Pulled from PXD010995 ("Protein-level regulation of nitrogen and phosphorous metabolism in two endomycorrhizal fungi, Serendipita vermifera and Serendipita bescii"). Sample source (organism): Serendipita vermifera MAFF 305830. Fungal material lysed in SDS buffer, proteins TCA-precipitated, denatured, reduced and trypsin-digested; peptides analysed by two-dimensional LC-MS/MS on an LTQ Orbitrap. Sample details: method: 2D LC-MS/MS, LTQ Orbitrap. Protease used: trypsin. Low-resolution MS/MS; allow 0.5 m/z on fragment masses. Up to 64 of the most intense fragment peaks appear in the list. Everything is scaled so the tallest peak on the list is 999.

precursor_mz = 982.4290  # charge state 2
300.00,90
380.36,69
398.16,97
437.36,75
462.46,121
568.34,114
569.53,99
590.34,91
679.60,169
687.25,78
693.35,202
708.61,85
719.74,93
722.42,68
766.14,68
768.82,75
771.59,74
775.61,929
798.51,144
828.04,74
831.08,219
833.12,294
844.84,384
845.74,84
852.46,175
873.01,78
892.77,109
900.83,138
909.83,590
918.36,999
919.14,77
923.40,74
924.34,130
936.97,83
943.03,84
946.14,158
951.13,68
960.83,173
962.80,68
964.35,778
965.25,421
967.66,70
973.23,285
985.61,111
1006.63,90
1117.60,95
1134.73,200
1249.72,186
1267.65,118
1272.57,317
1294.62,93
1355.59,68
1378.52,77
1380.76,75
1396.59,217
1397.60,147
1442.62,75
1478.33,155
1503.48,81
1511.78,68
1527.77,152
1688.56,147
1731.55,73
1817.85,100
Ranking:
* WLDASQEASKEEYEEK and a sodium ion in place of a proton (+21.982 Da), position not fixed by the fragments, probable
From protein: Transcriptional coregulator SSA1 (M408DRAFT_14736, A0A0C2X286); Organism: Serendipita vermifera
Assignments: b2 300.00, b3 437.36, y4 568.34, y14^2 833.12, b14^2 844.84, b7 852.46, b15^2 909.83, b8 923.40, precursor-H2O^2 973.23, b11-H2O 1249.72, b11 1267.65, b12-H2O 1378.52, b12 1396.59, b12+i 1397.60, y13 1527.77, b14 1688.56, b15 1817.85